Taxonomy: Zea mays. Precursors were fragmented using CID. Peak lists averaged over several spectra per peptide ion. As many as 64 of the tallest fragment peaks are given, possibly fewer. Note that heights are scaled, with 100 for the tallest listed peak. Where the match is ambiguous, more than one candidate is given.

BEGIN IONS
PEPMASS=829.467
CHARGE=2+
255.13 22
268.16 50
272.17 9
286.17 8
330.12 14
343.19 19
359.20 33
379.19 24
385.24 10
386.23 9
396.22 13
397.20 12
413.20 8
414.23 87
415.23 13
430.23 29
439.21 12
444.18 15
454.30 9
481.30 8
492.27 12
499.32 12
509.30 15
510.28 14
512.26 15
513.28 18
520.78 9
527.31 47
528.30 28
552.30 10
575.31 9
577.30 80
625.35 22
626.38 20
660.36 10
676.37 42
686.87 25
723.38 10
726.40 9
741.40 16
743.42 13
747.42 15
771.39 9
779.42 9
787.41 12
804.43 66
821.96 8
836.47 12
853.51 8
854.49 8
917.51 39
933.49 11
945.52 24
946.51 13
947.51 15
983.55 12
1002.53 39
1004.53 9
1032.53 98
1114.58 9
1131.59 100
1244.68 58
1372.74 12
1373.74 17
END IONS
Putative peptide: ATIQIVDLQVFASPR (confidence 99%)
Mods: none | Elemental formula: C75H124N20O22 | Theoretical neutral mass: 1656.9199 Da | Order not fixed by the main ion series: A1-T2, P14-R15
Ion assignments: y10 1131.59 | y9 1032.53 | b4 414.23 | y5 577.30 | y7 804.43 | y11 1244.68 | b3-18 268.16 | b5 527.31 | y6 676.37 | y8 917.51 | y3 359.20 | y4 430.23 | y12^2 686.87 | b6 626.38 | int(TIQ) 343.19 | y12 13C 1373.74 | b7 741.40 | b5-18 509.30 | b5-17 510.28 | b4-18 396.22 | y13^2 743.42 | b4 13C 415.23 | a5 499.32 | y7-17 787.41 | y12 1372.74 | b4-17 397.20 | b8-18 836.47 | b7-18 723.38 | int(IQIV) 454.30 | a4 386.23 | y2 272.17 | y10-17 1114.58 | b8 854.49 | b3 286.17